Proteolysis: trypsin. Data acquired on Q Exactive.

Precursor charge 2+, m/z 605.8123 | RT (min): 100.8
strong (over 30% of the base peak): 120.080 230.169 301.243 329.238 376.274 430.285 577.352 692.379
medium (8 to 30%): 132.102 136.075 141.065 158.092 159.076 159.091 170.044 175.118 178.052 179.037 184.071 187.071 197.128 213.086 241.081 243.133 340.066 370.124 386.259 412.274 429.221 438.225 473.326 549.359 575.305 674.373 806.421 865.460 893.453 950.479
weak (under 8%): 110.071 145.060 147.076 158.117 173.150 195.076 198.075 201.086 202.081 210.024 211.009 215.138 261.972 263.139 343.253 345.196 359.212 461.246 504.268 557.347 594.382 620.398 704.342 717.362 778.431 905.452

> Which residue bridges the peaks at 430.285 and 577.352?
The distance between the peaks is 147.067, which fits the residue mass of phenylalanine (F), 147.068.

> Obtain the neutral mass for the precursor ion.
Evaluating 2 × (m/z − 1.00728) gives 1209.610 Da.

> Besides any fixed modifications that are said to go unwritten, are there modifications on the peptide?
Yep: a TMT 6/10/11-plex tag on the N-terminus.

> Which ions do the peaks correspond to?
Imm-F: 120.080
y1: 132.102
internal SG: 145.060
internal GE-CO: 159.076
internal NS-H2O: 184.071
internal GE: 187.071
internal NS: 202.081
tag ion: 230.169
y2-H2O: 243.133
a1: 301.243
b1: 329.238
b2-H2O: 412.274
b2: 430.285
a3: 549.359
b3: 577.352
b4-H2O: 674.373
b4: 692.379
a5: 778.431
b5: 806.421
a6: 865.460
b6: 893.453
b7: 950.479

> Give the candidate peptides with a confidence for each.
* [+229.1629]-VTFDNSGEL, near certain

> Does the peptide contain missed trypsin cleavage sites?
No site was missed.

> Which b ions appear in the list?
b1, b2, b3, b4, b5, b6 and b7.

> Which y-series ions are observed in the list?
y1.